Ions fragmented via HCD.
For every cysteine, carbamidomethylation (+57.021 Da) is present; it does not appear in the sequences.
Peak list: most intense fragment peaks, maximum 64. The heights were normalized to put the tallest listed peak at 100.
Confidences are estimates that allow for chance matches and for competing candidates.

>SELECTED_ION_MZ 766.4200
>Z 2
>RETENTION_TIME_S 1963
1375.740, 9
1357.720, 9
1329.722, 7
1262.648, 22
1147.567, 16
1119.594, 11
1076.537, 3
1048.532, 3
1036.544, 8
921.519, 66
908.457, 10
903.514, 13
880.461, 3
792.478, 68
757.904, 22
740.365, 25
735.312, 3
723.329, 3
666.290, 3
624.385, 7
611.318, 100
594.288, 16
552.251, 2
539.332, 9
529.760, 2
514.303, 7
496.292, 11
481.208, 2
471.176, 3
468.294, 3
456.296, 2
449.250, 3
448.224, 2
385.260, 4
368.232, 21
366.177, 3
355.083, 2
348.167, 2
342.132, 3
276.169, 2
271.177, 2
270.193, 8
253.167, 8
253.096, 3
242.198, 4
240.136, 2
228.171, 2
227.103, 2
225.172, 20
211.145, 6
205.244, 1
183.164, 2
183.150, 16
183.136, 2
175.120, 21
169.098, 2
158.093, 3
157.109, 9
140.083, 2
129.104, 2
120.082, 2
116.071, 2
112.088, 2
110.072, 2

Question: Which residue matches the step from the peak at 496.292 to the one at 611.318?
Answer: Measured gap 115.026 versus residue mass 115.027: a match to aspartate (D).

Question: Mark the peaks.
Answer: y1 +R at 175.120, y3 +PL at 385.260, y4 +A at 456.296, y6 +PA at 624.385, y8 +PA at 792.478, y9 +E at 921.519, y10 +D at 1036.544, y12 +PE at 1262.648, y13 +L at 1375.740, b2 +RL at 270.193, b4 +PE at 496.292, b5 +D at 611.318, b6 +E at 740.365, b8 +PA at 908.457, b10 +PA at 1076.537, b11 +A at 1147.567, b13 +PL at 1357.720, y1-H2O at 157.109, y1-NH3 at 158.093, y2-NH3 at 271.177, y3-NH3 at 368.232, y9-H2O at 903.514, b2-NH3 at 253.167, b5-NH3 at 594.288, b6-NH3 at 723.329, a2 at 242.198, a4 at 468.294, a8 at 880.461, a13 at 1329.722, precursor-NH3 2+ at 757.904, PA internal at 169.098, LP-CO internal at 183.150, LP internal at 211.145, PE internal at 227.103, APA internal at 240.136, PED internal at 342.132, PEDE internal at 471.176, immonium R-NH3 at 112.088

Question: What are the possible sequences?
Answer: RLPEDEPAPAAPLR
Est. probability: 99%